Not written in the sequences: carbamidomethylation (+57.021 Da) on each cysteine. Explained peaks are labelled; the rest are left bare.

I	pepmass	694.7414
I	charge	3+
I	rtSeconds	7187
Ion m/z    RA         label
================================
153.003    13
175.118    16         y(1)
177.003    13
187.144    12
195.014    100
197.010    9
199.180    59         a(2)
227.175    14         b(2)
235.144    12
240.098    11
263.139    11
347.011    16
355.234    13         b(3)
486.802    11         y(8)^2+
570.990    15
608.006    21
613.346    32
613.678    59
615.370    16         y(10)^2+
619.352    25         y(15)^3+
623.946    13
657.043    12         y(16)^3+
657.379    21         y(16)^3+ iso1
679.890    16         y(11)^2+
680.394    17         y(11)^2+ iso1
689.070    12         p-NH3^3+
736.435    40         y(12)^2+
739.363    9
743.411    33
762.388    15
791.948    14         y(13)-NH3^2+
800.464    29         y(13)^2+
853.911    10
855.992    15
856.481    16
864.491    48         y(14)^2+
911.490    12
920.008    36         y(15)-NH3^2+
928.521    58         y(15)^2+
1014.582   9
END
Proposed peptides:
  LIQQQLEKELNTLRVTR | 99%
Theoretical neutral mass: 2081.1957 Da
Mass error: +3.2 ppm
Matched intensity: 50%
Bonds covered: 9 of 16
Observed mass: 2081.202 Da

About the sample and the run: The study covers Homo sapiens and Mus musculus. Cleavage enzyme: trypsin. Run on Q Exactive.